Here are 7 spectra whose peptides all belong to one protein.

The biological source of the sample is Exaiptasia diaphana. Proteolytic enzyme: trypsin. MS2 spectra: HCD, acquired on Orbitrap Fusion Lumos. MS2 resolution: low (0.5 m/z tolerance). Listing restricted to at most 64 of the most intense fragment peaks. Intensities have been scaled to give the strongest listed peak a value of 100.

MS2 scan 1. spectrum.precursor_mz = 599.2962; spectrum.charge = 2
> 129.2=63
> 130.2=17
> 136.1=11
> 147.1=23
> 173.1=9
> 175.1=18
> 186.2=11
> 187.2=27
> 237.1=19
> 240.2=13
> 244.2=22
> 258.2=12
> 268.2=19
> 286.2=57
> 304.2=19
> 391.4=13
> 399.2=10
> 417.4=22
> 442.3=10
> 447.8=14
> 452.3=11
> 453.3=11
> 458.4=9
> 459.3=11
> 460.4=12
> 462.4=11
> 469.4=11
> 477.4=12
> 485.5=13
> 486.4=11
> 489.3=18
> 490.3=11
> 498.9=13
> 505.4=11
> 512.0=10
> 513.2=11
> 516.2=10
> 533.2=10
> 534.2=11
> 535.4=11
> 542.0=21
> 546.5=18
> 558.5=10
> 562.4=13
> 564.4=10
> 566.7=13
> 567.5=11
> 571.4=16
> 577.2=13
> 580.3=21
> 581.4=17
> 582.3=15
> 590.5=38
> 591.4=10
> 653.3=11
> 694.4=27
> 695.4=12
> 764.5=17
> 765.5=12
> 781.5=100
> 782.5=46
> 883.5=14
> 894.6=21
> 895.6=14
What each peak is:
| m/z | ion |
|---|---|
| 781.5 | y7+ |
| 129.2 | y1-H2O+ |
| 286.2 | b3-H2O+ |
| 782.5 | y7+ M+1 |
| 590.5 | prec-H2O++ |
| 694.4 | y6+ |
| 147.1 | y1+ |
| 417.4 | y4+ or b4+ |
| 894.6 | y8+ |
| 580.3 | y5+ |
| 542.0 | y10++ |
| 304.2 | b3+ |
| 175.1 | a2+ |
| 447.8 | y8++ |
| 895.6 | y8+ M+1 |
| 695.4 | y6+ M+1 |
| 136.1 | Imm-Y |
| 399.2 | b4-H2O+ |
Sequence: DSTISNYGGRK
Certainty: very high, 99%

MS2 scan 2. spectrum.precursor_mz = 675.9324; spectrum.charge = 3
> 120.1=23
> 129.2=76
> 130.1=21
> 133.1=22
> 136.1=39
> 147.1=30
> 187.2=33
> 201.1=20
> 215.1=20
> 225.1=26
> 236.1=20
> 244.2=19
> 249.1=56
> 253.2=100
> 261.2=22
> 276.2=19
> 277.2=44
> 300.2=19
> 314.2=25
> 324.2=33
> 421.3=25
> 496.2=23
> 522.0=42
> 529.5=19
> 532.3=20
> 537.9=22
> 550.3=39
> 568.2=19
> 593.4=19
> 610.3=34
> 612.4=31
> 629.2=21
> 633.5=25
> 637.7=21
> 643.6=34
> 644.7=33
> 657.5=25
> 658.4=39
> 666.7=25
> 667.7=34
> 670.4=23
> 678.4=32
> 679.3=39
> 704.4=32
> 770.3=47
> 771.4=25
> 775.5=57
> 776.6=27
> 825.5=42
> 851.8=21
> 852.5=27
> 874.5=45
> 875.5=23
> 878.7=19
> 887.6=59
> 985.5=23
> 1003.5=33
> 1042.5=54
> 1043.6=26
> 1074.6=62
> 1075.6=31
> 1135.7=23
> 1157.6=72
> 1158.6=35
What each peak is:
| m/z | ion |
|---|---|
| 253.2 | b2+ |
| 129.2 | y1-H2O+ |
| 1157.6 | y10+ |
| 887.6 | y16++ |
| 1042.5 | y9+ |
| 770.3 | b7+ |
| 874.5 | b15-H2O++ |
| 522.0 | y9++ |
| 825.5 | y7+ |
| 550.3 | y5+ |
| 1158.6 | y10+ M+1 |
| 610.3 | b6+ |
| 324.2 | b3+ |
| 678.4 | y6+ |
| 147.1 | y1+ |
| 225.1 | a2+ |
| 1043.6 | y9+ M+1 |
| 771.4 | b7+ M+1 |
| 421.3 | y4+ |
| 670.4 | prec-H2O+++ |
| 120.1 | Imm-F |
| 985.5 | y8+ |
| 496.2 | b5+ |
| 261.2 | y3+ |
| 851.8 | y15++ |
| 629.2 | y11++ |
| 637.7 | y17+++ |
| 532.3 | y5-H2O+ |
| 244.2 | y3-NH3+ |
| 878.7 | y16-H2O++ |
Sequence: DHAGDNC[Carbamidomethyl]VDGC[Carbamidomethyl]FKEC[Carbamidomethyl]GGK
Certainty: very high, 99%

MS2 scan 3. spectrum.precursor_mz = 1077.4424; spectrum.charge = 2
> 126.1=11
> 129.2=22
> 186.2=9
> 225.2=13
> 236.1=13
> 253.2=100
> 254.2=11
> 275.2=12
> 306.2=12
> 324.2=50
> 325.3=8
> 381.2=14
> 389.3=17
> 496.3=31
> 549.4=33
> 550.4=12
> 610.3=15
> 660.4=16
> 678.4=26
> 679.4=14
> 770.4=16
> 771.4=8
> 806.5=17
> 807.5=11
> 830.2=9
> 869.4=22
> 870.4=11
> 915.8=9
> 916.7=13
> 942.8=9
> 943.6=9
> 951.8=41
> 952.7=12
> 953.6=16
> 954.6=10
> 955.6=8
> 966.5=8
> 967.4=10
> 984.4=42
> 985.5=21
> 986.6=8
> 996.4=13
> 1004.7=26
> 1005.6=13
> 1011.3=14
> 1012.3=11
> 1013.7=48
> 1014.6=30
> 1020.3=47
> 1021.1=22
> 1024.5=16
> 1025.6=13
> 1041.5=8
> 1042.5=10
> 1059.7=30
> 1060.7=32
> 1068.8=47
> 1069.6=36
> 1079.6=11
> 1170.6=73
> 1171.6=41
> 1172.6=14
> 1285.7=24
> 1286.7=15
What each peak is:
| m/z | ion |
|---|---|
| 253.2 | b2+ |
| 1170.6 | y10+ |
| 324.2 | b3+ |
| 1020.3 | y18++ |
| 1068.8 | prec-H2O++ |
| 984.4 | b9+ |
| 951.8 | y17++ |
| 1171.6 | y10+ M+1 |
| 549.4 | y5+ |
| 496.3 | b5+ |
| 678.4 | y6+ |
| 1285.7 | y11+ |
| 869.4 | b8+ |
| 129.2 | y1-H2O+ |
| 985.5 | b9+ M+1 |
| 806.5 | y7+ |
| 389.3 | y4+ |
| 770.4 | b7+ |
| 660.4 | y6-H2O+ |
| 953.6 | y8+ |
| 1286.7 | y11+ M+1 |
| 610.3 | b6+ |
| 381.2 | b4+ |
| 679.4 | y6+ M+1 |
| 225.2 | a2+ |
| 550.4 | y5+ M+1 |
| 275.2 | y2+ |
| 306.2 | b3-H2O+ |
| 870.4 | b8+ M+1 |
| 807.5 | y7+ M+1 |
| 967.4 | b9-NH3+ |
| 954.6 | y8+ M+1 |
| 830.2 | y14++ |
| 966.5 | b9-H2O+ |
| 1041.5 | b10+ |
| 771.4 | b7+ M+1 |
Sequence: DHAGDNC[Carbamidomethyl]VDGC[Carbamidomethyl]FKEC[Carbamidomethyl]GGKK
Certainty: very high, 99%

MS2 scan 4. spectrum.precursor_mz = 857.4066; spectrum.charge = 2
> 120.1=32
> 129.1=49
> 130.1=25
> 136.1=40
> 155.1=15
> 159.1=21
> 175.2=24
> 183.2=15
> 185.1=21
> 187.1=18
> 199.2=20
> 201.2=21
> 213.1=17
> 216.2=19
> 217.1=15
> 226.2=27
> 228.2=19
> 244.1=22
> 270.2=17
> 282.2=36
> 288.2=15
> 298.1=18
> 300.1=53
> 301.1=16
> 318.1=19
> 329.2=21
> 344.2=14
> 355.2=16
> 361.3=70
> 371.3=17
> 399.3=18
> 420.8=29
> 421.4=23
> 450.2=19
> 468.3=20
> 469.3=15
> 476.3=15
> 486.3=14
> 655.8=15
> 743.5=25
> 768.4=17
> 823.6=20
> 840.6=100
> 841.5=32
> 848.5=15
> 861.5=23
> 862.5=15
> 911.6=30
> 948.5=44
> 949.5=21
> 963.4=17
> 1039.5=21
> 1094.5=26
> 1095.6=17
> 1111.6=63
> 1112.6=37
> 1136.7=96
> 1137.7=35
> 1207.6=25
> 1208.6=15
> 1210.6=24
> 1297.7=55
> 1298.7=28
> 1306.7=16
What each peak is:
| m/z | ion |
|---|---|
| 361.3 | y2+ |
| 1111.6 | y9+ |
| 1297.7 | y11+ |
| 300.1 | b3-H2O+ |
| 948.5 | y8+ |
| 136.1 | Imm-Y |
| 1112.6 | y9+ M+1 |
| 1298.7 | y11+ M+1 |
| 1094.5 | y9-NH3+ |
| 1210.6 | y10+ |
| 175.2 | y1+ |
| 861.5 | y7+ |
| 949.5 | y8+ M+1 |
| 159.1 | Imm-W |
| 199.2 | b2-H2O+ |
| 318.1 | b3+ |
| 399.3 | b4-H2O+ |
| 1095.6 | y9-NH3+ M+1 |
| 217.1 | b2+ |
| 848.5 | prec-H2O++ |
| 862.5 | y7+ M+1 |
| 476.3 | y3+ |
| 344.2 | y2-NH3+ |
| 486.3 | b5-H2O+ |
Sequence: DTTVSVYSGQSIDWR
Certainty: very high, 99%

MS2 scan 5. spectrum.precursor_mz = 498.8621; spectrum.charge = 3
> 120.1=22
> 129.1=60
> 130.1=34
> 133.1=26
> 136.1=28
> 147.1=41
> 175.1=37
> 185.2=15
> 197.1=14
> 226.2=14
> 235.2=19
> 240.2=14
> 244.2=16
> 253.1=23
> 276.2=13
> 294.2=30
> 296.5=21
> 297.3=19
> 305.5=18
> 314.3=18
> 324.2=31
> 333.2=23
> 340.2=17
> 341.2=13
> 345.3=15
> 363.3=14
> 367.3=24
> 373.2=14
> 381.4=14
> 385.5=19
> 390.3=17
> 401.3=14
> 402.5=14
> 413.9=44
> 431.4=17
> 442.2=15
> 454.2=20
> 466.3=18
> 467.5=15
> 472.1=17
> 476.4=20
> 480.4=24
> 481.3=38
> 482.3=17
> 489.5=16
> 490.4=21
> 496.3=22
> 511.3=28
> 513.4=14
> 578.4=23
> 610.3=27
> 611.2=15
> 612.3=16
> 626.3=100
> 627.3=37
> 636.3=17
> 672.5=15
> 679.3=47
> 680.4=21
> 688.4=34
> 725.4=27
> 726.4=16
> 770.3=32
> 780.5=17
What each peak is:
| m/z | ion |
|---|---|
| 626.3 | y5+ |
| 129.1 | y1-H2O+ |
| 147.1 | y1+ |
| 627.3 | y5+ M+1 |
| 770.3 | b7+ |
| 324.2 | b3+ |
| 294.2 | y2+ |
| 511.3 | y4+ |
| 610.3 | b6+ |
| 725.4 | y6+ |
| 253.1 | b2+ |
| 120.1 | Imm-F |
| 496.3 | b5+ |
| 454.2 | y3+ |
| 235.2 | b2-H2O+ |
| 726.4 | y6+ M+1 |
| 363.3 | y6++ or b4-H2O+ |
| 276.2 | y2-H2O+ |
Sequence: DHAGDNC[Carbamidomethyl]VDGC[Carbamidomethyl]FK
Certainty: very high, 99%

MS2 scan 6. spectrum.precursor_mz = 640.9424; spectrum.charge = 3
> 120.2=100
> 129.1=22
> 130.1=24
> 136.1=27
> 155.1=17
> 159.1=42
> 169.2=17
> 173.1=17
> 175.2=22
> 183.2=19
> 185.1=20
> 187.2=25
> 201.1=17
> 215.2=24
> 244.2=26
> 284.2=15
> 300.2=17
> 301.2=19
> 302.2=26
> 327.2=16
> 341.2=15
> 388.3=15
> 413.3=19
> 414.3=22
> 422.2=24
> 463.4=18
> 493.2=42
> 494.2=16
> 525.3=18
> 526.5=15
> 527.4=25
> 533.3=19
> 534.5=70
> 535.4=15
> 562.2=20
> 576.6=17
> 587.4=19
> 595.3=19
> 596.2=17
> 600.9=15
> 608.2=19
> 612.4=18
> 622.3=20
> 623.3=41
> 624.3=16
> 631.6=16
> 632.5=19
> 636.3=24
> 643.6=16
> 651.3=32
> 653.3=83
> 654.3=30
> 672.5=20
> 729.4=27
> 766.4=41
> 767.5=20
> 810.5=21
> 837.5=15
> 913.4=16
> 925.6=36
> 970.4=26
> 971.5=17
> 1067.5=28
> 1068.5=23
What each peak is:
| m/z | ion |
|---|---|
| 120.2 | Imm-F |
| 653.3 | y5+ |
| 534.5 | y9++ |
| 493.2 | y4+ |
| 159.1 | Imm-W |
| 766.4 | y6+ |
| 654.3 | y5+ M+1 |
| 1067.5 | y9+ |
| 970.4 | y8+ |
| 422.2 | y3+ |
| 636.3 | y5-NH3+ |
| 1068.5 | y9+ M+1 |
| 175.2 | y1+ |
| 767.5 | y6+ M+1 |
| 971.5 | y8+ M+1 |
| 173.1 | b2+ |
| 155.1 | b2-H2O+ |
| 913.4 | y7+ |
| 494.2 | y4+ M+1 |
| 327.2 | y5++ |
Sequence: GDWNSFFPGFLC[Carbamidomethyl]AC[Carbamidomethyl]SR
Certainty: very high, 99%

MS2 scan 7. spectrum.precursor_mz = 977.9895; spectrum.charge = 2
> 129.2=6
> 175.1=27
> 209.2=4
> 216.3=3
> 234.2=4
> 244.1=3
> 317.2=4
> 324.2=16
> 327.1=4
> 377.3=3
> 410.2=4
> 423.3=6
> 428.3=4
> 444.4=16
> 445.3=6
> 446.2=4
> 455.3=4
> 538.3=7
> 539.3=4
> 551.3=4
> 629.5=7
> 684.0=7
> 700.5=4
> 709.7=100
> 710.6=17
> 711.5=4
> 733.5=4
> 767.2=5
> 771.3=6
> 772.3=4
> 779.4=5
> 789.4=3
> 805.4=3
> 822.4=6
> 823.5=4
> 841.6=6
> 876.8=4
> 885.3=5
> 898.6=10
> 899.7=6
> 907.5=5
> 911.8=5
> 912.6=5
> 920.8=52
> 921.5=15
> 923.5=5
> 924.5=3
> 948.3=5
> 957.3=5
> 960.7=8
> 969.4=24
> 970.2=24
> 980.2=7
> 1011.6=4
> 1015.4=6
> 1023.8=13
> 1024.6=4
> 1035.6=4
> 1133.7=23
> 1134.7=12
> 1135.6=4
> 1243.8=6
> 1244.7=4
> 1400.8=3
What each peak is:
| m/z | ion |
|---|---|
| 709.7 | y13++ |
| 920.8 | y17++ |
| 175.1 | y1+ |
| 1133.7 | y10+ |
| 324.2 | b3+ |
| 1134.7 | y10+ M+1 |
| 538.3 | b5+ |
| 822.4 | b8+ |
| 423.3 | b4+ |
| 923.5 | y8+ |
| 823.5 | b8+ M+1 |
| 377.3 | y3+ |
| 1400.8 | y13-NH3+ |
| 924.5 | y8+ M+1 |
| 805.4 | b8-NH3+ |
Sequence: DAHVDGARPLGNYVLSDR
Certainty: very high, 99%

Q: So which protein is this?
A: WSC domain-containing protein (A0A913XL14).

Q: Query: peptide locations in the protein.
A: DSTISNYGGRK (57-67), DAHVDGARPLGNYVLSDR (167-184), DTTVSVYSGQSIDWR (185-199), DHAGDNCVDGCFK (245-257), DHAGDNCVDGCFKECGGK (245-262), DHAGDNCVDGCFKECGGKK (245-263), GDWNSFFPGFLCACSR (326-341).

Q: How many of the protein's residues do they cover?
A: That is 79 of 442 residues, so 18%.